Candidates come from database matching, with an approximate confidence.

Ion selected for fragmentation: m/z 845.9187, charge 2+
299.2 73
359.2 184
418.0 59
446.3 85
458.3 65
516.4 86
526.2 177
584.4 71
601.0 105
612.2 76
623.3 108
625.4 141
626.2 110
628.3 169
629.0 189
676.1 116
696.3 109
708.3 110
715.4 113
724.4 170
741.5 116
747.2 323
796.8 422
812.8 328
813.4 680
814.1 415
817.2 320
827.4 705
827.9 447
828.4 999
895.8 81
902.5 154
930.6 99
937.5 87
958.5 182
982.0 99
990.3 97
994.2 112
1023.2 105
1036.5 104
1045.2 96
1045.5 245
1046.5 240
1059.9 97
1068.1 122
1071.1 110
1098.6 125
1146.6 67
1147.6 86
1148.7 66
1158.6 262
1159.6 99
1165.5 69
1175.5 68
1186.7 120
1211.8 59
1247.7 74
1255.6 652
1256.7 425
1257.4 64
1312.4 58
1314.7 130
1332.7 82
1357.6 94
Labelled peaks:
| m/z | ion |
|---|---|
| 418.0 | b4-H2O |
| 526.2 | y4 |
| 625.4 | y5 |
| 628.3 | b6-H2O |
| 715.4 | b7-H2O |
| 724.4 | y6 |
| 958.5 | y8 |
| 1045.5 | y9 |
| 1147.6 | b11-H2O |
| 1148.7 | b11-H2O isotope |
| 1158.6 | y10 |
| 1159.6 | y10 isotope |
| 1165.5 | b11 |
| 1255.6 | y11 |
| 1256.7 | y11 isotope |
Leading candidate: FSSNPISSFVVDTYK 99%
Modifications: none
Elemental formula: C78H115N17O25
Mass error: -1.3 ppm
Explained intensity: 25%
Bonds covered: 7 of 14
Protein's organism: Saccharomyces cerevisiae
Observed mass: 1689.823 Da
Termini: one end was not made by the enzyme

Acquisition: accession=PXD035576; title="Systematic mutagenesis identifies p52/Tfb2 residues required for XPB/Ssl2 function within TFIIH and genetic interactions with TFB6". The material is from Saccharomyces cerevisiae. Experimental condition: material: Rad3-protein A immunoprecipitate (TFIIH) from whole-cell extract; medium: CSM minus leucine; extract: IgG pull-down, TEV elution, trypsin digest. Cleavage enzyme: trypsin. Instrument used: Orbitrap Eclipse. MS2 resolution: low (0.5 m/z tolerance).